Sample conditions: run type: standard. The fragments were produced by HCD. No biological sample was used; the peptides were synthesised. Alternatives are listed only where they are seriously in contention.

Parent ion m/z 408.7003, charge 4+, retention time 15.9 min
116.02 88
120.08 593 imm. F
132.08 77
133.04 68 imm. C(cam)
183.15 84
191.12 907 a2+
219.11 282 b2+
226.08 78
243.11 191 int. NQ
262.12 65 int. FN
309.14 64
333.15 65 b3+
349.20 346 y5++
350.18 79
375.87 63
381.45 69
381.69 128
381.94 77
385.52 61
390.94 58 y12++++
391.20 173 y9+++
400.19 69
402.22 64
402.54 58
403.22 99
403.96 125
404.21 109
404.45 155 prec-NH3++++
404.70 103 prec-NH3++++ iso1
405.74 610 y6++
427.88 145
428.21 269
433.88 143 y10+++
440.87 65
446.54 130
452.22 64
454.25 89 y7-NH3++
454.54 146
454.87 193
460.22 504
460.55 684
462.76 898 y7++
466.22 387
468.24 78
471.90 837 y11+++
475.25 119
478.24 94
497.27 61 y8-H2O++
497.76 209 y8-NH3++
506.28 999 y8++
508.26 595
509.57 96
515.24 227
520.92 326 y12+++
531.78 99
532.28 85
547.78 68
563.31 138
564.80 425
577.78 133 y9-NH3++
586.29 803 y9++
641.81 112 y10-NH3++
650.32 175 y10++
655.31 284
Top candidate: AFNQC(+57.02)SNLTRHQR
Estimated confidence: 99%
Mods: carbamidomethylation on C5
Chemical formula: C66H106N26O21S
Monoisotopic mass: 1630.7747 Da
Precursor neutral mass: 1630.772 Da
Order not fixed by the main ion series: T9-R13